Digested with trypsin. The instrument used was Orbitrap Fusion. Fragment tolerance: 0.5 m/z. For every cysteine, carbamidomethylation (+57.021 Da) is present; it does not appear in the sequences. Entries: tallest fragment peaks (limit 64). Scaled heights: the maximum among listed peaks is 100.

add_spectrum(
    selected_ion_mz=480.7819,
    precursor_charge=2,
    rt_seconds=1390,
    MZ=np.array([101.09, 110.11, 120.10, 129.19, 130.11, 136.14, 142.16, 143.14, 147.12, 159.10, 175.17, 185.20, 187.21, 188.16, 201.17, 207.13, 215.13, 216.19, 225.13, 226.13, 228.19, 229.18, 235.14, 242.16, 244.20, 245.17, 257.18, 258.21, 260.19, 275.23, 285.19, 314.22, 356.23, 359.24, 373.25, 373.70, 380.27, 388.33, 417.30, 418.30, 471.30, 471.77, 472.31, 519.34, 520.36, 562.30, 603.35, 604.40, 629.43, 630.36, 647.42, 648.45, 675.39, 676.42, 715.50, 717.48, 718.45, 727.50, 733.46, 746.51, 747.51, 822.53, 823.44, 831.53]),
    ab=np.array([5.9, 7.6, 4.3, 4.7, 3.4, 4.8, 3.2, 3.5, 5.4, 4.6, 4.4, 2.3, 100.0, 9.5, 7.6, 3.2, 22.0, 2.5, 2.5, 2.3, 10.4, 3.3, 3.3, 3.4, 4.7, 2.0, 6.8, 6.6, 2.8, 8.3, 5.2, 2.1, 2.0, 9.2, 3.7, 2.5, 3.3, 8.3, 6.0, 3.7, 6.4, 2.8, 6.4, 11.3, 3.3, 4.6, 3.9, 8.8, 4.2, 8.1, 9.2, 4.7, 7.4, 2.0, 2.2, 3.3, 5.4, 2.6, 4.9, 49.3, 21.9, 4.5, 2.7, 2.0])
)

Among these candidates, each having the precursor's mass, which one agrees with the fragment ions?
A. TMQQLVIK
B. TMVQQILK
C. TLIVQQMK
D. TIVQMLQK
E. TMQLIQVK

(D)

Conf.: firm, 99%
Fragment assignments:
| m/z | ion |
|---|---|
| 147.12 | y1 |
| 275.23 | y2 |
| 388.33 | y3 |
| 519.34 | y4 |
| 647.42 | y5 |
| 746.51 | y6 |
| 215.13 | b2 |
| 314.22 | b3 |
| 129.19 | y1-H2O |
| 257.18 | y2-H2O |
| 629.43 | y5-H2O |
| 630.36 | y5-NH3 |
| 187.21 | a2 |
| 520.36 | y4 iso1 |
| 648.45 | y5 iso1 |
| 747.51 | y6 iso1 |